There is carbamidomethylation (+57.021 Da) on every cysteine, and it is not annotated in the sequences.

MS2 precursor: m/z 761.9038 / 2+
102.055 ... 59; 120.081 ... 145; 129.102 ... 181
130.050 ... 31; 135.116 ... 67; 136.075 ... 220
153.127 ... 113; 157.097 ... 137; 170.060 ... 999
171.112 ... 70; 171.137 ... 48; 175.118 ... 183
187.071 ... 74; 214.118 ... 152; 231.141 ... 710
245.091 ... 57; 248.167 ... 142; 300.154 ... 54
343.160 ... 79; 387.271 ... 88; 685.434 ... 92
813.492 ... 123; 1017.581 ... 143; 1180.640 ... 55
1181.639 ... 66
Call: (+43.01)-LGEYGFQNALIVR
Match confidence: uncertain
Lower-ranked matches: (+43.01)-LGEYGFQNAILVR - uncertain
The I/L forms fit the peaks equally well.
Neutral mass: 1521.793 Da
Peak assignments (top candidate): [(102.055, "Imm-E"), (120.081, "Imm-F"), (129.102, "a1"), (136.075, "Imm-Y"), (157.097, "b1"), (175.118, "y1"), (214.118, "b2"), (343.160, "b3"), (387.271, "y3"), (685.434, "y6"), (813.492, "y7"), (1017.581, "y9"), (1180.640, "y10"), (1181.639, "y10 M+1")]

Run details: This sample is of Rattus norvegicus origin. Conditions of this sample: method: nanoLC-MS/MS, data-dependent acquisition, label-free. Peptides were generated by digestion with trypsin.